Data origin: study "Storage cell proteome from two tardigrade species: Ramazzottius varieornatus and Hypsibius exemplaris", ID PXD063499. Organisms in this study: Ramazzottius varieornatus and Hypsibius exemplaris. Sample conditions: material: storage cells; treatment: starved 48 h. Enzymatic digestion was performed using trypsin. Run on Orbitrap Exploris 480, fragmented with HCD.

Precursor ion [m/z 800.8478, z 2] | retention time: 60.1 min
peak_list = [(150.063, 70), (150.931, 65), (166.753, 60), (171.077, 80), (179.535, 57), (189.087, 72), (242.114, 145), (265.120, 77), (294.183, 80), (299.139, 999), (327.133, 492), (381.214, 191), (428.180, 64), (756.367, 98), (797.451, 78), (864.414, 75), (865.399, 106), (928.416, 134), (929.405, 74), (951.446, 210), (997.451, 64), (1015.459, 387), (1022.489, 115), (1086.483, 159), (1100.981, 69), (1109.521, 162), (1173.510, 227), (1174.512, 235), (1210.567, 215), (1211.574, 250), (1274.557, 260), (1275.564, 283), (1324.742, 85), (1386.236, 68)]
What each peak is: y2+ +FK 294.183, y3+ +S 381.214, y6+ +EM(ox)V 756.367, y8+ +GD 928.416, y9+ +S 1015.459, y10+ +A 1086.483, y11+ +S 1173.510, y12+ +T 1274.557, b2+ +YY 327.133, b3+ +T 428.180, y8-CH4SO+ 864.414, y9-CH4SO+ 951.446, y10-CH4SO+ 1022.489, y11-CH4SO+ 1109.521, y12-CH4SO+ 1210.567, a2+ 299.139, int(TS-H2O) 171.077, int(TS) 189.087, int(YT) 265.120, y11+ isotope 1174.512, y12-CH4SO+ isotope 1211.574, y12+ isotope 1275.564
Shortlist:
* YYTSASGDEM(ox)VSFK (prob. 99%)
Monoisotopic mass: 1599.6763 Da | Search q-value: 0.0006 | Protein: Heat shock protein HSP 90-alpha (BV898_05798, A0A1W0WYF6) | Organism: Hypsibius exemplaris